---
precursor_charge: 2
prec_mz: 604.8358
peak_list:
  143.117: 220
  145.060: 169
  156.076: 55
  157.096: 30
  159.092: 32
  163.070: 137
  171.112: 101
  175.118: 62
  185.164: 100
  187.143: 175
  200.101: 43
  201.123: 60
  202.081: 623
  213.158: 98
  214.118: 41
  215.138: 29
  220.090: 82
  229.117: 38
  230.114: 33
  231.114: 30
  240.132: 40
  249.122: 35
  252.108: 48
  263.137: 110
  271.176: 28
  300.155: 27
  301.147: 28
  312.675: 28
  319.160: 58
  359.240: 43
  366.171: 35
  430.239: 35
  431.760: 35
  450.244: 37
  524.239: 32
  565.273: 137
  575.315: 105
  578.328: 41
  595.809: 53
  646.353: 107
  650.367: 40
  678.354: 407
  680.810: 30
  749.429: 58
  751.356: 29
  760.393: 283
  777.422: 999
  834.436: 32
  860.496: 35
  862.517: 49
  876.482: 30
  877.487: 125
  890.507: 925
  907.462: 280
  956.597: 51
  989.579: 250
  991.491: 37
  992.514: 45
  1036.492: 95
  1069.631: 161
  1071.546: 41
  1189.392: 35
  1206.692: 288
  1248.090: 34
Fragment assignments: 163.070 (y2); 220.090 (y3); 319.160 (y4); 200.101 (b2); 450.244 (b4); 565.273 (b5); 678.354 (b6); 777.422 (b7); 890.507 (b8); 989.579 (b9); 145.060 (y2-H2O); 202.081 (y3-H2O); 301.147 (y4-H2O); 760.393 (b7-NH3); 749.429 (a7); 862.517 (a8); 157.096 (internal-VG); 185.164 (internal-LV-CO); 201.123 (internal-DL-CO); 213.158 (internal-LV); 214.118 (internal-VGG); 229.117 (internal-DL)
Peptide call: AQIHDLVLVGGS
How sure: 99%
Calculated mass: 1207.6561 Da
Error: +0.8 ppm
Explained intensity: 61%
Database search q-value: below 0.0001
Organism: Homo sapiens
Precursor neutral mass: 1207.657 Da

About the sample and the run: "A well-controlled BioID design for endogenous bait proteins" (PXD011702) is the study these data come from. The sample was obtained from Homo sapiens. Sample details: strain: HCT116; material: cells; treatment: doxorubicin and biotin; dose: doxorubicin 1 µM; biotin 50 µM; time: 24 h; medium: McCoy's 5A with dialyzed FBS; extract: streptavidin enrichment of biotinylated proteins. Enzyme used for proteolysis: trypsin. The peptides were measured on Q Exactive. Where isotope peaks gave a fragment's charge, it was converted to its singly charged m/z.